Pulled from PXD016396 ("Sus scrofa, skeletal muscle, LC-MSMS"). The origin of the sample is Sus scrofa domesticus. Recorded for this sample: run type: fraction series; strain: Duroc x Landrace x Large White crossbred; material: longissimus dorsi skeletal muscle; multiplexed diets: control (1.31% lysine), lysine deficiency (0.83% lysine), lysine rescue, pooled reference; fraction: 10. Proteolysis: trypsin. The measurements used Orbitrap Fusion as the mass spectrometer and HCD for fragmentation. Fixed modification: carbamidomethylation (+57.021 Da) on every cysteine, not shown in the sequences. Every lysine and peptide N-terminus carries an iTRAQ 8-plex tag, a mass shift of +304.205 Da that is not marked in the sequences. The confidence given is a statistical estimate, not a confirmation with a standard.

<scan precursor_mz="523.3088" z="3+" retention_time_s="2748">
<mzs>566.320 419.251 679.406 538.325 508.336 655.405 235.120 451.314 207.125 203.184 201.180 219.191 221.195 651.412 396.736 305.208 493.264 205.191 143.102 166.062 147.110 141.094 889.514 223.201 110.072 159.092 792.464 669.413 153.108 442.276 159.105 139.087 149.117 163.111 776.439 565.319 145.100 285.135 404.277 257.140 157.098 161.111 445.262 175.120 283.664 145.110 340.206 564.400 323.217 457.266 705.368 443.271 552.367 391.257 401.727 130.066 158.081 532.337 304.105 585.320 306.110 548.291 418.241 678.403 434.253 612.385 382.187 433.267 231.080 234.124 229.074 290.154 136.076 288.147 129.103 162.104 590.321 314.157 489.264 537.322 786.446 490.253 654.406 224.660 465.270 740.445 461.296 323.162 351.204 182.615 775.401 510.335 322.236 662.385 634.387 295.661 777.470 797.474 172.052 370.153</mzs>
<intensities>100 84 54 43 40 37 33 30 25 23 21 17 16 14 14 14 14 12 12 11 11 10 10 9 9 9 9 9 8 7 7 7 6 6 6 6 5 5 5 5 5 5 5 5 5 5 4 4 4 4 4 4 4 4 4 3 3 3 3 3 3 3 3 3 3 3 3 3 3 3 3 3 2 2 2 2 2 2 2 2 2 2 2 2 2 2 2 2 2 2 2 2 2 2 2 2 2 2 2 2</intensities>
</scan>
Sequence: NFLPHFGK
Posterior probability: 0.99
Modifications: only the fixed ones
Formula: C61[13C]14H114N18[15N]2O16
Calculated mass: 1566.9132 Da
Precursor mass error: -5.5 ppm
Share of listed intensity explained: 56%
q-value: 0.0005
Order taken from the database: none
Annotated peaks:
566.320 → b2
419.251 → b1
679.406 → b3
538.325 → a2
508.336 → y2
655.405 → y3
235.120 → int(PH)
451.314 → y1
207.125 → int(PH-CO)
651.412 → a3
396.736 → y4^2
889.514 → y5
110.072 → imm. H
792.464 → y4
285.135 → int(HF)
257.140 → int(HF-CO)
445.262 → y5^2
457.266 → b5^2
391.257 → a1
382.187 → int(PHF)
662.385 → b3-NH3